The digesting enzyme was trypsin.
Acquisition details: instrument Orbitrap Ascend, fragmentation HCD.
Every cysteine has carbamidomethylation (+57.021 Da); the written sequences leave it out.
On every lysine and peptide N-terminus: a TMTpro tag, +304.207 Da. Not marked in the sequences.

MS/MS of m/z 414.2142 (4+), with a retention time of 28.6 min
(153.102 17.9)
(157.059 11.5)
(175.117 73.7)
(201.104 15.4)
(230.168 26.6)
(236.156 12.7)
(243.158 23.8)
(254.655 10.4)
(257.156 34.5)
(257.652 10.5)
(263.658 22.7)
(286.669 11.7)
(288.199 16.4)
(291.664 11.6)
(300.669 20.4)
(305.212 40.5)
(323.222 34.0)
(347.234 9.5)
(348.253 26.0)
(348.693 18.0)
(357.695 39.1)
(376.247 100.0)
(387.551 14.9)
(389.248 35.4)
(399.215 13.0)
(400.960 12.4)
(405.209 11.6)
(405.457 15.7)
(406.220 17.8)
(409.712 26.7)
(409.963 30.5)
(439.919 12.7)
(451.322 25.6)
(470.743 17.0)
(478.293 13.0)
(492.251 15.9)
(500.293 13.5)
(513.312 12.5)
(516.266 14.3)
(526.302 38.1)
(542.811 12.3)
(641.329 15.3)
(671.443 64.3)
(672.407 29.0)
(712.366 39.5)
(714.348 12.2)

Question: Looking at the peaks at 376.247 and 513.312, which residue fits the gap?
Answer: Gap of 137.065 observed, consistent with residue mass 137.059 for histidine (H).

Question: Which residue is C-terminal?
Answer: R = arginine.

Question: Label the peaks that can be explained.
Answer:
175.117	y1 +R
288.199	y2 +L
389.248	y3 +T
526.302	y4 +H
263.658	y4(2+)
641.329	y5 +D
712.366	y6 +A
376.247	b1 +A
513.312	b2 +H
257.156	b2(2+)
300.669	b3(2+) +S
357.695	b4(2+) +N
406.220	b5(2+) +P
254.655	y4-H2O(2+)
291.664	b3-H2O(2+)
348.693	b4-H2O(2+)
348.253	a1
409.712	p-H2O(4+)
409.963	p-NH3(4+)
305.212	whole tag

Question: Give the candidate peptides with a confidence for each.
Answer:
#1 AHSNPMADHTLR [0.99]

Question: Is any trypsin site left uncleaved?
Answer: Count: 0.

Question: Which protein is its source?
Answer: tRNA (guanine-N(7)-)-methyltransferase (METTL1, Q9UBP6, Homo sapiens), residues 25 to 36; the same sequence is also encoded elsewhere (other genes: 1).